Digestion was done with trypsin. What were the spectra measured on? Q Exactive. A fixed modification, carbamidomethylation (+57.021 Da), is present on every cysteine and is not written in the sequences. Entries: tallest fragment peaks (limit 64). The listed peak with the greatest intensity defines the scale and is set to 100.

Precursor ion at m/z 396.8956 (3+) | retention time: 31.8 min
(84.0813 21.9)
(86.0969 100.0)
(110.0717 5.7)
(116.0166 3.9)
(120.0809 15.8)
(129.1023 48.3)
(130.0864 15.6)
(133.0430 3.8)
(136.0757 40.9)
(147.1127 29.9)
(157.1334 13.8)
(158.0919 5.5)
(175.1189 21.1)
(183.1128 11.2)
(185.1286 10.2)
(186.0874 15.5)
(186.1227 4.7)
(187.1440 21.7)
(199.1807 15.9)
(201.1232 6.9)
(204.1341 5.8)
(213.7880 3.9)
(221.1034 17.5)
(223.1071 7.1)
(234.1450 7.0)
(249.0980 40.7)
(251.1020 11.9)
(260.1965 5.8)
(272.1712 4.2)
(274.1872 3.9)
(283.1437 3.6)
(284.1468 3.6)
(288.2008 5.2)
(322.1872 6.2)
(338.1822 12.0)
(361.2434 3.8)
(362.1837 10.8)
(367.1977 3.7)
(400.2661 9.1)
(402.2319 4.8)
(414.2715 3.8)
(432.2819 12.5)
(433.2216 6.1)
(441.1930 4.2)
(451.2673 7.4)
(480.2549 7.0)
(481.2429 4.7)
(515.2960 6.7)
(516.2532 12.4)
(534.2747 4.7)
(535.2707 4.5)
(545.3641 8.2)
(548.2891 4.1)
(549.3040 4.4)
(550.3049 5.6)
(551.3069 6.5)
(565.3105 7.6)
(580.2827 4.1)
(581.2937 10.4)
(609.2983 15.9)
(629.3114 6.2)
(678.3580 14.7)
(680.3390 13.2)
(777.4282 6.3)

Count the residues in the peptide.
Length: 10 residues.

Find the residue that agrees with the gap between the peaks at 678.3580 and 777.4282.
The separation is 99.0702, consistent with valine (V) at residue mass 99.0684.

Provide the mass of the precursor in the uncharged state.
From (m/z − 1.00728) × 3 we get 1187.665 Da.

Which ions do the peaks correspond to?
y1+ +R 175.12
y2+ +P 272.17
y3+ +K 400.27
y4+ +D 515.30
y5+ +Y 678.36
y6+ +V 777.43
y1-NH3+ 158.09
a2+ 199.18
imm K-NH3 84.08
imm L/I 86.10
imm Y 136.08

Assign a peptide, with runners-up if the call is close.
LIANVYDKPR, 0.99

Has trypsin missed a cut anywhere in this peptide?
None.

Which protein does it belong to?
Uncharacterized protein (DPMN_191617, A0A9D3Y5I0), residues 335 to 344.

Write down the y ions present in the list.
y1, y2, y3, y4, y5 and y6.